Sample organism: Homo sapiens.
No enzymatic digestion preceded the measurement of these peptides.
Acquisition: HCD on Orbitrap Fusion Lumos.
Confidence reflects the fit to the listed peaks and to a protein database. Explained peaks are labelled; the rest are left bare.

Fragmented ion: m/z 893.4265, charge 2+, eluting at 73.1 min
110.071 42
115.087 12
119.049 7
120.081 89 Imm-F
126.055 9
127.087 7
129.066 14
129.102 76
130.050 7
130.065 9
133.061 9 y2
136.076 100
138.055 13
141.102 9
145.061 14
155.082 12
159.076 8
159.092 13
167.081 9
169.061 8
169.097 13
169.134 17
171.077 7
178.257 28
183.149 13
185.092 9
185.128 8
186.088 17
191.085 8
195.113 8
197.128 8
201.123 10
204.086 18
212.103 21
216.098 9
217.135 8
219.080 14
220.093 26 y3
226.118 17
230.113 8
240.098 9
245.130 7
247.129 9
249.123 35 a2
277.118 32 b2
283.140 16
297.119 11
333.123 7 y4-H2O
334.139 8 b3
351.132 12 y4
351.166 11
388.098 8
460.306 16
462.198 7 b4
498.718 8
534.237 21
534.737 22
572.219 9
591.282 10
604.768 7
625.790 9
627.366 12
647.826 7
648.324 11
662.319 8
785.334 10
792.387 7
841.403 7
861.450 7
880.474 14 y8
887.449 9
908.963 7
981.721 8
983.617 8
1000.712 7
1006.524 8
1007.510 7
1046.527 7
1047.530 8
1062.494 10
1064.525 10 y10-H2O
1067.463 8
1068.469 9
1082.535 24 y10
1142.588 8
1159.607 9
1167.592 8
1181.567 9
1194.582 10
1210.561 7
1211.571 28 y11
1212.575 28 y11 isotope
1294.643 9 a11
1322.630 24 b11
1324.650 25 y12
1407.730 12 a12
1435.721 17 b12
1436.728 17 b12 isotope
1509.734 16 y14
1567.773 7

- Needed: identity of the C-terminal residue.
  Glycine, written G.

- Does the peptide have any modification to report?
  No modification to report.

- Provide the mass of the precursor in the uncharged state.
  The calculation (m/z − 1.00728) × 2 returns 1784.838 Da.

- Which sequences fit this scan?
  FEGQLESDRFLLMSGG (99%)

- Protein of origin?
  Reelin (RELN, P78509), residues 2173 to 2188.

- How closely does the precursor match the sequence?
  That is an error of -1.1 ppm, since the calculated m/z is 893.4274.

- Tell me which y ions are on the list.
  y2, y3, y4, y8, y10, y11, y12 and y14.